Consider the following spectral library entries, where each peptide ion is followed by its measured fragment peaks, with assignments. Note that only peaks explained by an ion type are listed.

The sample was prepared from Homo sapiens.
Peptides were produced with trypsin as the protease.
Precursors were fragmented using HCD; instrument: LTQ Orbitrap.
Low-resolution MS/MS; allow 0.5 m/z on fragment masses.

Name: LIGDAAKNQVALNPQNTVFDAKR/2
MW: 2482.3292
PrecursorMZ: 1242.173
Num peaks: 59
227.10 8 b2
286.10 11 y2-NH3
303.20 6 y2
357.18 22 y3-NH3
374.25 59 y3
375.23 10 y3 isotope
399.25 11 b4
442.30 9 a5
470.28 13 b5
489.32 9 y4
513.31 10 a6
524.26 10 b6-NH3
541.30 15 b6
636.40 20 y5
637.34 7 y5 isotope
651.33 6 b7-H2O
669.39 10 b7
735.36 10 y6
765.44 13 b8-H2O
783.45 18 b8
784.45 9 b8 isotope
836.47 14 y7
837.50 6 y7 isotope
894.48 6 b9-NH3
911.51 14 b9
912.43 5 b9 isotope
933.47 6 y8-NH3
950.48 14 y8
951.54 7 y8 isotope
1010.52 8 b10
1011.59 7 b10 isotope
1081.57 6 b11
1157.63 6 y10-H2O
1158.57 14 y10-NH3
1159.55 6 y10-NH3 isotope
1175.60 100 y10
1176.61 56 y10 isotope
1271.66 5 y11-H2O
1272.60 9 y11-NH3
1289.65 42 y11
1290.65 35 y11 isotope
1308.77 5 b13
1309.71 5 b13 isotope
1402.79 30 y12
1403.78 21 y12 isotope
1456.74 7 y13-NH3
1457.77 5 y13-NH3 isotope
1473.76 62 y13
1474.77 45 y13 isotope
1572.85 26 y14
1573.82 19 y14 isotope
1683.81 9 y15-NH3
1684.78 7 y15-NH3 isotope
1700.90 15 y15
1701.90 16 y15 isotope
1797.92 8 y16-NH3
1798.93 5 y16-NH3 isotope
1814.96 25 y16
1815.88 24 y16 isotope
Reliability: 0.99

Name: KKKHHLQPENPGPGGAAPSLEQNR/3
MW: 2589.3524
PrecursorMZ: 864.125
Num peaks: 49
257.21 6 b2
385.23 7 b3
417.24 9 y3
422.23 10 y7++
450.90 8 b7++
504.35 6 b4-H2O
505.32 10 b4-NH3
546.29 7 y4
598.83 18 y12++
620.87 16 b10++
627.23 9 y13++
659.39 14 y5 or b5
675.86 42 y14++
697.94 12 b12++
746.45 13 y6 or b13++
772.51 17 b6
773.43 10 b6 isotope
825.53 7 y7-H2O
838.92 7 b16++
843.45 100 y7
844.44 47 y7 isotope
846.15 10 y17++
858.37 9 precursor-H2O+++
874.47 6 b17++
882.59 6 b7-H2O
883.56 8 b7-NH3
900.61 44 b7
901.58 20 b7 isotope
914.50 35 y8
915.46 17 y8 isotope
985.53 14 y9
986.62 7 y9 isotope
1042.57 21 y10
1043.49 10 y10 isotope
1099.60 23 y11
1100.57 16 y11 isotope
1126.71 10 b9
1127.67 6 b9 isotope
1196.61 60 y12
1197.61 39 y12 isotope
1223.64 7 b10-NH3
1240.68 34 b10
1241.68 22 b10 isotope
1253.62 27 y13
1254.63 18 y13 isotope
1350.67 34 y14
1351.66 25 y14 isotope
1394.77 11 b12
1395.77 10 b12 isotope
Reliability: 0.99

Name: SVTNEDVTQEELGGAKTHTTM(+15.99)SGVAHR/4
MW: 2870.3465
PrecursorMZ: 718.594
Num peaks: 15
288.09 29 b3
539.33 23 y5
626.30 64 y6
627.41 32 y6 isotope
735.83 28 y14++
756.39 24 y7-NH3
763.86 100 y15++
820.53 41 y16++
874.43 27 y8
884.96 38 y17++
949.96 61 y18++
975.50 43 y9
1063.99 38 y20++
1113.52 28 y21++
1171.51 27 y22++
Reliability: 0.99

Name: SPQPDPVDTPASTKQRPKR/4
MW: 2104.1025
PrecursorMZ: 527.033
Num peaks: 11
509.06 49 b10-H2O++
536.31 35 y9++
584.85 100 y10++
622.33 20 b6
635.38 35 y11++
684.39 11 y5
692.86 49 y12++
721.28 8 b7
790.96 10 y14++
836.38 16 b8
837.29 9 b8 isotope
Reliability: 0.99